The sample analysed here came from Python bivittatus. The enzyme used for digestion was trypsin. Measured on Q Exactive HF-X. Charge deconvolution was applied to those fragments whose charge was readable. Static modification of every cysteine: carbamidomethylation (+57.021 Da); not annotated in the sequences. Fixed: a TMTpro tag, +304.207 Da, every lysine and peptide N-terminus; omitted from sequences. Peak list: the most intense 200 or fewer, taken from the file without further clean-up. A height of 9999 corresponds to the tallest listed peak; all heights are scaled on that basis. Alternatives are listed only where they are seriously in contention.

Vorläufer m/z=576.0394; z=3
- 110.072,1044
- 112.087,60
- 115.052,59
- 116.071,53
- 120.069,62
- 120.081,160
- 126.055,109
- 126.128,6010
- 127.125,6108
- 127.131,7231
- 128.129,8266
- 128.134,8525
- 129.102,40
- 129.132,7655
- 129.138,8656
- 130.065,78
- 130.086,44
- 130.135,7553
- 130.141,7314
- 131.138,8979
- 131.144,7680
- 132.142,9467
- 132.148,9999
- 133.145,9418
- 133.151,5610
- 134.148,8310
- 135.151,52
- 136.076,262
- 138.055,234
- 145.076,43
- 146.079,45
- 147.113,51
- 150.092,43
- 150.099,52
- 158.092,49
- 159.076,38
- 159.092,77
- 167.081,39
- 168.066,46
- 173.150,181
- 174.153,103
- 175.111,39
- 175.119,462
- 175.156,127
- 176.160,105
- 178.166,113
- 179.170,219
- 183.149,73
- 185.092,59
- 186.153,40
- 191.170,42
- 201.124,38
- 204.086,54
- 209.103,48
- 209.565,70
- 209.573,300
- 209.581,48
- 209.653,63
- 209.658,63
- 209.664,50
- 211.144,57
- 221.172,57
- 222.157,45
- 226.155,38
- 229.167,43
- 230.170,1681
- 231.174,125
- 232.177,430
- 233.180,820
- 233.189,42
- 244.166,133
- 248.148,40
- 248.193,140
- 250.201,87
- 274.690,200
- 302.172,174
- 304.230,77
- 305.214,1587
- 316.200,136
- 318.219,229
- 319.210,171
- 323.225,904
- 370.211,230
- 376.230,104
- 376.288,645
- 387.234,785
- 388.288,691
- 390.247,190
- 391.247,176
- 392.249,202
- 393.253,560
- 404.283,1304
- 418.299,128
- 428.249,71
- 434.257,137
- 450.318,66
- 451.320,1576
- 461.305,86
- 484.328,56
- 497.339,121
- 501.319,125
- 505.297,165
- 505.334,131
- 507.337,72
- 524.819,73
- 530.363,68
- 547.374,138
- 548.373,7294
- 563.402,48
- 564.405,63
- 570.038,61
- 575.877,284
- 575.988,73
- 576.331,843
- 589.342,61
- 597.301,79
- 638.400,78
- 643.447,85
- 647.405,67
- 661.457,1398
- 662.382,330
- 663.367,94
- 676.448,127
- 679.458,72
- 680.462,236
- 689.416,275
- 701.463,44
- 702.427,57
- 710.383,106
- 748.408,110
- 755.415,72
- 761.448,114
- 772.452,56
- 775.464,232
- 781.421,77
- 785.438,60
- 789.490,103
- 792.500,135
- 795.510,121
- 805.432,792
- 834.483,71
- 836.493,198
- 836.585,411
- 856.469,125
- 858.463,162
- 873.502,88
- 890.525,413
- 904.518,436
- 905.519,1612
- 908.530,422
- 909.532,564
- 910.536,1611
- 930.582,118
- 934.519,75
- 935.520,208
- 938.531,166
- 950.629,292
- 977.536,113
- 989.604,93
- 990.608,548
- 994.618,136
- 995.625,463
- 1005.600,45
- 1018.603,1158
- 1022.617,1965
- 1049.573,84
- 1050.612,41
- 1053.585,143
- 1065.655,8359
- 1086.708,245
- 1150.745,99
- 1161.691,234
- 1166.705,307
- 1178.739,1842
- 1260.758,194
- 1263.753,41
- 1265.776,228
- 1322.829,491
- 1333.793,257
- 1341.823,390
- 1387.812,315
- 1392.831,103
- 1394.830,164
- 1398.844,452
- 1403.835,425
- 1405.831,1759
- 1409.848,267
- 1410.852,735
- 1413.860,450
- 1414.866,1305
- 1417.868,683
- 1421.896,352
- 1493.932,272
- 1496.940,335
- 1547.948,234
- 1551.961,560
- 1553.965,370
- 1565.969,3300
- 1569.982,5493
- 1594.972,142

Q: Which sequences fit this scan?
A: VKNDIPK
Probability: 99%
Not ruled out: -

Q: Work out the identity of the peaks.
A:
451.320 → y1
548.373 → y2
274.690 → y2++
661.457 → y3
890.525 → y5
1322.829 → y6
404.283 → b1
836.585 → b2
950.629 → b3
1065.655 → b4
1178.739 → b5
638.400 → b6++
530.363 → y2-H2O
643.447 → y3-H2O
873.502 → y5-NH3
524.819 → b4-NH3++
376.288 → a1
1150.745 → a5
570.038 → precursor-H2O+++
662.382 → int. KND
775.464 → int. KNDI
305.214 → tag ion
126.128 → tag reporter
127.125 → tag reporter
127.131 → tag reporter
128.129 → tag reporter
128.134 → tag reporter
129.132 → tag reporter
129.138 → tag reporter
130.135 → tag reporter
130.141 → tag reporter
131.138 → tag reporter
131.144 → tag reporter
132.142 → tag reporter
132.148 → tag reporter
133.145 → tag reporter
133.151 → tag reporter
134.148 → tag reporter
135.151 → tag reporter

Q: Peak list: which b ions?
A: b1, b2, b3, b4, b5 and b6.

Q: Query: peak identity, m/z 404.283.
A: The ion b1 gives the peak at m/z 404.283; it corresponds to the first residue (V), charge 1+.